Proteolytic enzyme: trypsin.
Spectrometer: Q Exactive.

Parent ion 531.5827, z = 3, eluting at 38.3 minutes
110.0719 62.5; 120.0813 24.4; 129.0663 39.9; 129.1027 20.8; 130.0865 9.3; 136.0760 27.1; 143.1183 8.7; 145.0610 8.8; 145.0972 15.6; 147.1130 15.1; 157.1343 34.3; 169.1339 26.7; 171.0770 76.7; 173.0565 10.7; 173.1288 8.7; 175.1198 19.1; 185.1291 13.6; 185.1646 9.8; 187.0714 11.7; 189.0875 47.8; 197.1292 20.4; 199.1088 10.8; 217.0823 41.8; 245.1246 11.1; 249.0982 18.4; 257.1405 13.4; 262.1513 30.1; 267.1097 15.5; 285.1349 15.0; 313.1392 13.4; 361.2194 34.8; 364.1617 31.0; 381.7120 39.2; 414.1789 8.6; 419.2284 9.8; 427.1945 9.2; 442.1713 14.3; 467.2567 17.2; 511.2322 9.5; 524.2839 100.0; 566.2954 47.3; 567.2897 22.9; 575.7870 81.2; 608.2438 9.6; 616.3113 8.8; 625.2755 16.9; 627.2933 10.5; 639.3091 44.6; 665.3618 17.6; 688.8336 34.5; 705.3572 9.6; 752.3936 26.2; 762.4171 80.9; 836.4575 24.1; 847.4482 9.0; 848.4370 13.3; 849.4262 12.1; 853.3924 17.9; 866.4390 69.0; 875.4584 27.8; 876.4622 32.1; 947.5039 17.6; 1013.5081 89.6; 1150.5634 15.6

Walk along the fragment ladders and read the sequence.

A neutral mass of 1591.726 Da follows from the precursor at m/z 531.5827 with charge 3+.

y fragments, read from the C-terminus, starting with one water and one proton (19.018):
y1 175.1198: +156.1020 = R
y2 262.1513: +87.0315 = S
y3 361.2194: +99.0681 = V
y4 524.2839: +163.0645 = Y
y5 639.3091: +115.0252 = D
y6 752.3936: +113.0845 = L/I
y7 866.4390: +114.0454 = N
y8 1013.5081: +147.0691 = F
y9 1150.5634: +137.0553 = H
Last y -> MH+ (whole peptide): 442.17 = an unassigned stretch

Partial sequence: [442.17]HFNLDYVSR. L is written for L/I.

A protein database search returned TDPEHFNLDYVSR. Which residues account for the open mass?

442.17 Da is TDPE, whose residues add up to 442.170.
Calculated mass 1591.727 Da; observed 1591.726 Da.

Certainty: confident, 99%
What each peak is:
mz,ion
110.0719,imm(H)
120.0813,imm(F)
136.0760,imm(Y)
175.1198,y1
189.0875,a2
217.0823,b2
245.1246,y2-17
249.0982,int(EH-18)
257.1405,int(HF-28)
262.1513,y2
267.1097,int(EH)
285.1349,int(HF)
361.2194,y3
364.1617,int(PEH)
414.1789,int(EHF)
511.2322,int(PEHF)
524.2839,y4
575.7870,y9^2
625.2755,int(PEHFN)
639.3091,y5
688.8336,y11^2
752.3936,y6
866.4390,y7
1013.5081,y8
1150.5634,y9